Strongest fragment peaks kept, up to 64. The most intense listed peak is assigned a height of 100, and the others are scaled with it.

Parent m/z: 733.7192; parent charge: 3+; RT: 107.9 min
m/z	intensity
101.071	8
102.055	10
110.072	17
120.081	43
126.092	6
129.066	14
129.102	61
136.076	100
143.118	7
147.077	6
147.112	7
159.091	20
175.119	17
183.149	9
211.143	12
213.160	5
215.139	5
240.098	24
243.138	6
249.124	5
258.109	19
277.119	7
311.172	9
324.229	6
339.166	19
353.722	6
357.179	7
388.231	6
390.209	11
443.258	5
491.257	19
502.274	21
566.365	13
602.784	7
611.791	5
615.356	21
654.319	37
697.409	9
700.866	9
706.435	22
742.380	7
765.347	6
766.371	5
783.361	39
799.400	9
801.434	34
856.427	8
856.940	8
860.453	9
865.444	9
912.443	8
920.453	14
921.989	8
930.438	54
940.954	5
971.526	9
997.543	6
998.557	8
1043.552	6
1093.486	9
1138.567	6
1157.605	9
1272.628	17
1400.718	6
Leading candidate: EQVLETVKN[Deamidated]NIEWLNVNR [high] / EQVLETVKNN[Deamidated]IEWLNVNR [very low]
Localization is not certain.
Formula: C96H155N27O32 | Backbone bonds with an ion: 12 of 17 | Protein: Glutamyl aminopeptidase (Enpep, P16406) | Order not shown by the fragments: E1-Q2, E5-V7, I11-E12, V16-N17
Peak labels for the first candidate:
y1 175.119
y3 388.231
y4 502.274
y5 615.356
y6 801.434
y8 1043.552
y9 1157.605
y10 1272.628
y11 1400.718
y11^2+ 700.866
y14^2+ 865.444
y15^2+ 921.989
y16^2+ 971.526
b2 258.109
b3 357.179
y14-NH3^2+ 856.940
b2-H2O 240.098
b3-H2O 339.166
b10-H2O 1138.567
a1 102.055
Q immonium 101.071
W immonium 159.091

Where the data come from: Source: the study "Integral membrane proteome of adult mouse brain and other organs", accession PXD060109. Sample organism: Mus musculus. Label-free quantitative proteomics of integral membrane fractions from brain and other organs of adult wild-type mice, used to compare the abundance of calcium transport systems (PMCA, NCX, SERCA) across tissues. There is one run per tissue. The sample: genotype: wild type; material: intestine; extract: integral membrane fraction (carbonate-extracted); time: adult. The digesting enzyme was trypsin.